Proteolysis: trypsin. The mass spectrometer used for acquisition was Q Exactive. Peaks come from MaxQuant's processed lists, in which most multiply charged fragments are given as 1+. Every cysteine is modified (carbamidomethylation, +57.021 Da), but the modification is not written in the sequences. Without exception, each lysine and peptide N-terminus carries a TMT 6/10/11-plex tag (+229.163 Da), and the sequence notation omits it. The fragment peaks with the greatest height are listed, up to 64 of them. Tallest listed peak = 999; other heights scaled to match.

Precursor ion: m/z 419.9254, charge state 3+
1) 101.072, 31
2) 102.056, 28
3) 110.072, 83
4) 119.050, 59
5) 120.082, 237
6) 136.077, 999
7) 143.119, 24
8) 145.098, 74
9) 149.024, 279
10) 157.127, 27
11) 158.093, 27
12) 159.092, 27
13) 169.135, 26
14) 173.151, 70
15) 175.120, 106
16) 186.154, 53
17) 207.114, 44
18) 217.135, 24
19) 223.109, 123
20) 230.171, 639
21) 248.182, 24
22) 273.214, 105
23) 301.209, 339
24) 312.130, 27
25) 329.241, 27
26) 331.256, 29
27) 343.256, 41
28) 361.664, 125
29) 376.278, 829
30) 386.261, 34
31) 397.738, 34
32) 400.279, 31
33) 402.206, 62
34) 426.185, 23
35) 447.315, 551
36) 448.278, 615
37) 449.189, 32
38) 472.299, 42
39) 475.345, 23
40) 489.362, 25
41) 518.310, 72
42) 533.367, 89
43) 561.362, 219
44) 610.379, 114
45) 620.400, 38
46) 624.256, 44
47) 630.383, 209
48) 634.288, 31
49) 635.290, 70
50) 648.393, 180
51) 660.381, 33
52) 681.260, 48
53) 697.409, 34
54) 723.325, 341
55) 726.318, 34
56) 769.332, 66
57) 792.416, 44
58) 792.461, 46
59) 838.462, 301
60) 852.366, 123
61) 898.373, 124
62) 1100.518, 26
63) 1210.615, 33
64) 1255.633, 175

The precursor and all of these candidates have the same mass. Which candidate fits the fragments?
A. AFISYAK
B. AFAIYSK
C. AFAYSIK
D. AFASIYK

AFISYAK, choice A. The matched b and y ions number 8 for A, 3 for B, 4 for C and 3 for D.

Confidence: 99%
Explained peaks:
m/z 120.082: Imm-F
m/z 136.077: Imm-Y
m/z 230.171: whole tag
m/z 273.214: a1
m/z 301.209: b1
m/z 376.278: y1
m/z 447.315: y2
m/z 448.278: b2
m/z 533.367: a3
m/z 561.362: b3
m/z 610.379: y3
m/z 620.400: a4
m/z 630.383: b4-H2O
m/z 648.393: b4
m/z 697.409: y4